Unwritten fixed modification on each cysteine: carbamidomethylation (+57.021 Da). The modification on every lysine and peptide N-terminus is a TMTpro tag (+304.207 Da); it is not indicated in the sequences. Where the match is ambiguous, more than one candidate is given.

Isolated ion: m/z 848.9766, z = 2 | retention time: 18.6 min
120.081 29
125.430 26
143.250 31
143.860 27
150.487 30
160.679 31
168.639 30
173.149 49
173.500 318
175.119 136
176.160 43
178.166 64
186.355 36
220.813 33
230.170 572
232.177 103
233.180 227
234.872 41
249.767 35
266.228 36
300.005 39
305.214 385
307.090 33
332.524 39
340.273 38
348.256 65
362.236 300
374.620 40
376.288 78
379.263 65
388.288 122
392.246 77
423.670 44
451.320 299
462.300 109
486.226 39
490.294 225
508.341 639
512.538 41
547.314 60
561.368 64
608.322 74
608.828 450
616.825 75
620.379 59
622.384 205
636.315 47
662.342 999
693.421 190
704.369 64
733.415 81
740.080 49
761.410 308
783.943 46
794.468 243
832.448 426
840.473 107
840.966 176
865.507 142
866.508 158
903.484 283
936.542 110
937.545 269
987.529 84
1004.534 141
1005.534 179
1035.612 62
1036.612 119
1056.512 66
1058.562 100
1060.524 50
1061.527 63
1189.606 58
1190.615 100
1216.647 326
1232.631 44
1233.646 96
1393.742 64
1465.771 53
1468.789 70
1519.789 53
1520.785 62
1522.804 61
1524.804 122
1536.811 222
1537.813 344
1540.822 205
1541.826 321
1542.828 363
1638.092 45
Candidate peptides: {"GQGDVAATANGK": 0.99}
Mods: only the fixed ones
Backbone bonds with an ion: 11 of 11
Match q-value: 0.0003
Source protein: C-Jun-amino-terminal kinase-interacting protein 3 (Mapk8ip3, E9PSK7)
Protein positions: 860-871
Organism: Rattus norvegicus
Observed mass: 1695.939 Da
Fragment assignments:
y1	451.320
y2	508.341
y3	622.384
y4	693.421
y5	794.468
y6	865.507
y7	936.542
y8	1035.612
b1	362.236
b2	490.294
b3	547.314
b4	662.342
b5	761.410
b6	832.448
b7	903.484
b8	1004.534
b10	1189.606
a2	462.300
a5	733.415
cleaved tag	305.214
y6 isotope	866.508

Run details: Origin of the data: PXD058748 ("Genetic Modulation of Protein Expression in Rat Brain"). The sample analysed here came from Rattus norvegicus. Brain proteomes of two parental rat strains and 29 HXB/BXH recombinant inbred strains were profiled by TMT-based proteomics to map genetic regulation of protein expression. Runs are fractions of pooled TMT-labelled samples, so individual strains are mixed within each run. Sample details: material: whole brain. The digestion used trypsin. The peptide ions were fragmented by HCD; the mass spectrometer was Orbitrap Fusion.